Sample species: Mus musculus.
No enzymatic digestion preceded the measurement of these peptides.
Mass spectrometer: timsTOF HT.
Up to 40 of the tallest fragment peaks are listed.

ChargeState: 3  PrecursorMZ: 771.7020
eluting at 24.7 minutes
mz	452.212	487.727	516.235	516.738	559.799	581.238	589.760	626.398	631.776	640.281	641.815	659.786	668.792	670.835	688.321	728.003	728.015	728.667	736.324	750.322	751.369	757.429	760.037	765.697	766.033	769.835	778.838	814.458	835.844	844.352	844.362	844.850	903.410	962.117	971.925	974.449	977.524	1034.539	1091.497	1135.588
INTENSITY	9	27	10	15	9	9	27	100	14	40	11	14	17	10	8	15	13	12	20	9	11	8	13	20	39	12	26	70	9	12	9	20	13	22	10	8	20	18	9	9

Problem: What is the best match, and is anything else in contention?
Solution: MGTNRGASQAGM[Oxidation]TGYGMPRQIL
Match probability: 0.99

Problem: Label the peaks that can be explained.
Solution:
b9^2 452.212
b10^2 487.727
b11^2 516.235
b12-17^2 581.238
b12^2 589.760
y5 626.398
b13-17^2 631.776
b13^2 640.281
y11^2 641.815
b14-18^2 659.786
b14^2 668.792
b7 688.321
b15^2 750.322
y6 757.429
precursor-18^3 765.697
precursor-17^3 766.033
b16-18^2 769.835
b16^2 778.838
y7 814.458
b17-17^2 835.844
b17^2 844.352
b17^2+i 844.850
b9 903.410
b10 974.449
y8 977.524
y9 1034.539
b21^2 1091.497
y10 1135.588